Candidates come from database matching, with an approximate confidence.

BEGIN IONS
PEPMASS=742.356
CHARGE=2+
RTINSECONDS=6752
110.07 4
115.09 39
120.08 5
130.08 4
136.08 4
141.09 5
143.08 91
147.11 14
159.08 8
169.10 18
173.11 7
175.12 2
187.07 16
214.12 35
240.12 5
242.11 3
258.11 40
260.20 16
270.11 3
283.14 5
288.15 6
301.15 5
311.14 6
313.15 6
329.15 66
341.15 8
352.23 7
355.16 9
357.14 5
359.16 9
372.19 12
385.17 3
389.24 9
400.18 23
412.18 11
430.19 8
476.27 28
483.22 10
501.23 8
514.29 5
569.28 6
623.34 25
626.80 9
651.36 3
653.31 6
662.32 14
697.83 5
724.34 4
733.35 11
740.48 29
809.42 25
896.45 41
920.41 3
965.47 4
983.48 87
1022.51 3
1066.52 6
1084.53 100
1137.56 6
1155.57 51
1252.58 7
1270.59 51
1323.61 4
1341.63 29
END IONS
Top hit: AAADATSSWFSELK
Probability correct: 99%
Mods: none; Chemical formula: C66H98N16O23; Calculated monoisotopic mass: 1482.6991 Da; Bonds covered: 12 of 13; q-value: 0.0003; From protein: SCP domain-containing protein (HPBE_LOCUS23390, A0A183GL21); Organism: Heligmosomoides polygyrus
Interpreted peaks:
| m/z | ion |
|---|---|
| 115.09 | a2 |
| 120.08 | imm. F |
| 143.08 | b2 |
| 147.11 | y1 |
| 187.07 | internal AD |
| 214.12 | b3 |
| 258.11 | internal AAD |
| 260.20 | y2 |
| 301.15 | a4 |
| 311.14 | b4-H2O |
| 329.15 | b4 |
| 359.16 | internal ADAT |
| 372.19 | a5 |
| 389.24 | y3 |
| 400.18 | b5 |
| 476.27 | y4 |
| 483.22 | b6-H2O |
| 501.23 | b6 |
| 569.28 | y10-H2O²⁺ |
| 623.34 | y5 |
| 626.80 | y11-H2O²⁺ |
| 662.32 | y12-H2O²⁺ |
| 697.83 | y13-H2O²⁺ |
| 733.35 | prec-H2O²⁺ |
| 809.42 | y6 |
| 896.45 | y7 |
| 965.47 | y8-H2O |
| 983.48 | y8 |
| 1066.52 | y9-H2O |
| 1084.53 | y9 |
| 1137.56 | y10-H2O |
| 1155.57 | y10 |
| 1252.58 | y11-H2O |
| 1270.59 | y11 |
| 1323.61 | y12-H2O |
| 1341.63 | y12 |

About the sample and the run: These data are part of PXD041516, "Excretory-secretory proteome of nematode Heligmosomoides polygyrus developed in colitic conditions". The origin of the sample is Heligmosomoides polygyrus bakeri. Digested with trypsin. Source instrument: LTQ Orbitrap Elite.